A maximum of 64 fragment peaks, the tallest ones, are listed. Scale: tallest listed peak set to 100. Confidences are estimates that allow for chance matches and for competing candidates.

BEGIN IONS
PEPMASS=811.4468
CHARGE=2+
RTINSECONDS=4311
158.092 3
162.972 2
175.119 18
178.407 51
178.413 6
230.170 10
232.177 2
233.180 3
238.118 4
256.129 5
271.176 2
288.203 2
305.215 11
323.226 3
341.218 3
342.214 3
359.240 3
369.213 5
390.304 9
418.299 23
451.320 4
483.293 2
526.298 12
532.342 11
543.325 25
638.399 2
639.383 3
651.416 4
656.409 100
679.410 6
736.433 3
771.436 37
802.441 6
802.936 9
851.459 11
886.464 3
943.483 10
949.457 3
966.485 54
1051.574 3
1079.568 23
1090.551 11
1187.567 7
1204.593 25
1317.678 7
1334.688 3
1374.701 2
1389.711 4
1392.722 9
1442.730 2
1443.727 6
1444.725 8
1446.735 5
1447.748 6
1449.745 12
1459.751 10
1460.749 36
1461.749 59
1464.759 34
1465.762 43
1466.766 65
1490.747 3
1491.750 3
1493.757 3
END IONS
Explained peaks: y1+ +R = 175.119; y2+ +L = 288.203; y3+ +A = 359.240; y5+ +PS = 543.325; y6+ +I = 656.409; y7+ +D = 771.436; y8+ +D = 886.464; y9+ +G = 943.483; y10+ +F = 1090.551; y11+ +N = 1204.593; b1+ +(+304.21)-L = 418.299; b2+ +N = 532.342; b3+ +F = 679.410; b4+ +G = 736.433; b5+ +D = 851.459; b6+ +D = 966.485; b7+ +I = 1079.568; b10+ +PSA = 1334.688; y1-NH3+ = 158.092; y2-NH3+ = 271.176; y3-NH3+ = 342.214; y5-NH3+ = 526.298; y6-H2O+ = 638.399; y6-NH3+ = 639.383; y11-NH3+ = 1187.567; b6-NH3+ = 949.457; a1+ = 390.304; a3+ = 651.416; a7+ = 1051.574; p-H2O++ = 802.441; p-NH3++ = 802.936; internal-PSA-H2O = 238.118; internal-PSA = 256.129; internal-IPSA = 369.213; cleaved tag = 305.215
Top candidate: (+304.21)-LNFGDDIPSALR (prob. 0.99)
Modifications: a TMTpro tag on the N-terminus
Chemical formula: C66[13C]7H117N17[15N]2O22
Error: -0.3 ppm
Backbone bonds with an ion: 10 of 11
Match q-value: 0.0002
Source protein: E3 ubiquitin-protein ligase CHIP (STUB1, Q9UNE7)
Location: 129-140
Taxon: Homo sapiens
Observed mass: 1620.879 Da
Order taken from the database: P8-S9

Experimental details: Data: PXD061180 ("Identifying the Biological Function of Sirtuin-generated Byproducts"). In terms of species, the sample is from Homo sapiens. Sample details: strain: HCT116; material: cell lysate; extract: soluble fraction after 48-58 °C heat gradient; multiplexed treatments: water control, O-acetyl-ADP-ribose, ADP-ribose, nicotinamide, NAD, AMP (1 mM each). Protein digestion was performed with trypsin. Spectra were acquired by HCD fragmentation; the instrument was Orbitrap Fusion Lumos.